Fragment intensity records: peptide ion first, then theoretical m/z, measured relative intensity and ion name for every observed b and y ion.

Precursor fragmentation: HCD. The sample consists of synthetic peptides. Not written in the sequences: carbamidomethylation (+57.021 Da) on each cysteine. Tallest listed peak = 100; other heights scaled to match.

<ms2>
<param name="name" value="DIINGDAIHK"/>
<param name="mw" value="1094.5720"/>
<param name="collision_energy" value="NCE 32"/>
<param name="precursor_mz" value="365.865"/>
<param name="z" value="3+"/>
<mz>147.1128 199.1315 229.1183 234.6501 284.1717 292.1635 320.6743 342.2024 377.6957 397.2558 434.2378 456.2453 468.2929 640.3413 754.3842</mz>
<relInt>82 1 52 4 72 4 8 5 31 9 65 3 19 73 100</relInt>
<ion>"y(1)" "y(3) 2+" "b(2)" "y(4) 2+" "y(2)" "y(5) 2+" "y(6) 2+" "b(3)" "y(7) 2+" "y(3)" "y(8) 2+" "b(4)" "y(4)" "y(6)" "y(7)"</ion>
</ms2>

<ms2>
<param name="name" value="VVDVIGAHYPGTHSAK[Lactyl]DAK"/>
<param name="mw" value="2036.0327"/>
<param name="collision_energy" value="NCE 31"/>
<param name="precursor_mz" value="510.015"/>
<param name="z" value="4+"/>
<mz>147.1128 199.1441 218.1499 314.1711 333.1768 461.8932 485.5723 504.5794 533.2930 542.2741 542.2751 604.3301 607.3040 613.6392 623.8068 646.6620 673.8462 691.3621 692.3362 717.3622 727.8548 756.3655 812.9075 862.4418 910.4523 954.5043 986.4902 1051.5571 1083.5430 1246.6062</mz>
<relInt>100 25 30 16 7 2 4 16 5 26 26 9 1 9 5 7 3 20 13 3 4 30 7 3 1 1 2 2 10 3</relInt>
<ion>"y(1)" "b(2)" "y(2)" "b(3)" "y(3)" "y(12) 3+" "y(13) 3+" "y(14) 3+" "y(4)" "y(15) 3+" "y(10) 2+" "y(5)" "b(17) 3+" "y(17) 3+" "y(11) 2+" "y(18) 3+" "b(13) 2+" "y(6)" "y(12) 2+" "b(14) 2+" "y(13) 2+" "y(14) 2+" "y(15) 2+" "y(16) 2+" "b(17) 2+" "b(9)" "y(9)" "b(10)" "y(10)" "y(11)"</ion>
</ms2>

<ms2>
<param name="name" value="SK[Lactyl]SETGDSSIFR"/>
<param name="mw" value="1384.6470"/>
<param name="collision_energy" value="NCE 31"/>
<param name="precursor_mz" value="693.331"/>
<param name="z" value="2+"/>
<mz>175.1190 288.1554 322.1874 375.1874 504.2300 522.3035 532.7407 605.2777 609.3355 662.2991 724.3624 777.3261 781.3839 882.4316 1011.4742 1098.5062 1211.5426</mz>
<relInt>49 50 7 33 8 7 2 5 17 10 17 8 26 33 23 100 2</relInt>
<ion>"y(1)" "b(2)" "y(2)" "b(3)" "b(4)" "y(4)" "b(10) 2+" "b(5)" "y(5)" "b(6)" "y(6)" "b(7)" "y(7)" "y(8)" "y(9)" "y(10)" "b(11)"</ion>
</ms2>

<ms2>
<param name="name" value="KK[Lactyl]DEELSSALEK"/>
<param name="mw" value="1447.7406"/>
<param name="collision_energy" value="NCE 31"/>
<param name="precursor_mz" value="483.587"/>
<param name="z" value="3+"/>
<mz>147.1128 274.1579 276.1554 317.6740 329.2183 351.6689 389.2395 438.7373 444.2453 451.7269 460.2766 547.3086 573.2878 587.3035 634.3406 702.3304 747.4247 815.4146 902.4465 1060.5157</mz>
<relInt>80 3 29 3 8 5 35 3 15 9 41 36 18 7 100 72 3 18 5 3</relInt>
<ion>"y(1)" "y(5) 2+" "y(2)" "y(6) 2+" "b(2)" "b(5) 2+" "y(3)" "y(8) 2+" "b(3)" "b(7) 2+" "y(4)" "y(5)" "b(4)" "b(10) 2+" "y(6)" "b(5)" "y(7)" "b(6)" "b(7)" "b(9)"</ion>
</ms2>

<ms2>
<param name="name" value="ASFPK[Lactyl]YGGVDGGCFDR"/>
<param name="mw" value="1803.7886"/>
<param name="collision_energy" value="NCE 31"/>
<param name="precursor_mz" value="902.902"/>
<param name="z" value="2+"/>
<mz>159.0764 175.1190 290.1459 306.1448 437.2143 576.2720 603.3137 654.2664 684.7981 711.2879 823.3985 880.4199 982.4047 1039.4261 1151.5367 1402.6056</mz>
<relInt>38 100 12 14 11 4 4 10 3 12 3 1 20 27 5 1</relInt>
<ion>"b(2)" "y(1)" "y(2)" "b(3)" "y(3)" "b(11) 2+" "b(5)" "y(5)" "b(13) 2+" "y(6)" "b(7)" "b(8)" "y(9)" "y(10)" "b(11)" "y(12)"</ion>
</ms2>

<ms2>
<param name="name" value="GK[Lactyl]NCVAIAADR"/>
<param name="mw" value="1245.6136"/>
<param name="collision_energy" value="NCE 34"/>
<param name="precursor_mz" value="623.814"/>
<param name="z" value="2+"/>
<mz>175.1190 258.1448 290.1459 358.2085 361.1830 372.1878 432.2201 545.3042 616.3413 715.4097</mz>
<relInt>50 48 7 1 16 17 47 35 100 48</relInt>
<ion>"y(1)" "b(2)" "y(2)" "y(7) 2+" "y(3)" "b(3)" "y(4)" "y(5)" "y(6)" "y(7)"</ion>
</ms2>

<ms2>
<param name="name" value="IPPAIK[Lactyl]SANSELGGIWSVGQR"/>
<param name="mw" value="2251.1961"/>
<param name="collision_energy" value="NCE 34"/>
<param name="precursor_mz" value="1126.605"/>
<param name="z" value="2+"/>
<mz>175.1190 211.1441 303.1775 308.1969 360.1990 379.2340 459.2674 492.3181 546.2994 692.4341 732.3787 779.4662 845.4628 850.5033 902.4843 959.5057 1021.5369 1070.0632 1072.5898 1180.6208 1201.6324 1288.6644 1402.7074 1407.7478 1473.7445 1560.7765 1760.8926 1873.9767 1945.0138</mz>
<relInt>19 30 3 4 29 65 6 13 22 16 24 3 5 6 10 36 6 100 26 6 16 29 34 5 31 69 34 12 6</relInt>
<ion>"y(1)" "b(2)" "y(2)" "b(3)" "y(3)" "b(4)" "y(4)" "b(5)" "y(5)" "b(6)" "y(6)" "b(7)" "y(7)" "b(8)" "y(8)" "y(9)" "y(19) 2+" "y(20) 2+" "y(10)" "b(11)" "y(11)" "y(12)" "y(13)" "b(14)" "y(14)" "y(15)" "y(16)" "y(17)" "y(18)"</ion>
</ms2>

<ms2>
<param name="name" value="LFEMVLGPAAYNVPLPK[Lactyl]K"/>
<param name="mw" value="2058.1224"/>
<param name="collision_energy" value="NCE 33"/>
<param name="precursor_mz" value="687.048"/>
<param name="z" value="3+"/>
<mz>147.1128 261.1598 327.7129 347.2289 390.2024 444.2816 521.2429 557.3657 620.3112 654.4185 663.8745 733.3953 753.4869 790.4167 867.5298 958.5067 1029.5438 1030.5931 1172.6674 1192.6071 1269.7201 1326.7416</mz>
<relInt>5 15 8 8 10 100 5 7 7 65 1 2 7 9 7 4 4 7 2 2 2 3</relInt>
<ion>"y(1)" "b(2)" "y(5) 2+" "y(2)" "b(3)" "y(3)" "b(4)" "y(4)" "b(5)" "y(5)" "y(12) 2+" "b(6)" "y(6)" "b(7)" "y(7)" "b(9)" "b(10)" "y(8)" "y(10)" "b(11)" "y(11)" "y(12)"</ion>
</ms2>

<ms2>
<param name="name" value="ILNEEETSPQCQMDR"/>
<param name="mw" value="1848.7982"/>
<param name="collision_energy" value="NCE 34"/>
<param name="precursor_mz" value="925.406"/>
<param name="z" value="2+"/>
<mz>175.1190 227.1754 290.1459 341.2183 421.1864 467.6971 470.2609 549.2449 709.2756 837.3342 934.3870 1021.4190 1122.4667 1251.5093 1380.5519 1509.5945 1623.6373</mz>
<relInt>32 18 4 17 10 6 4 7 18 7 100 65 60 43 35 15 20</relInt>
<ion>"y(1)" "b(2)" "y(2)" "b(3)" "y(3)" "y(7) 2+" "b(4)" "y(4)" "y(5)" "y(6)" "y(7)" "y(8)" "y(9)" "y(10)" "y(11)" "y(12)" "y(13)"</ion>
</ms2>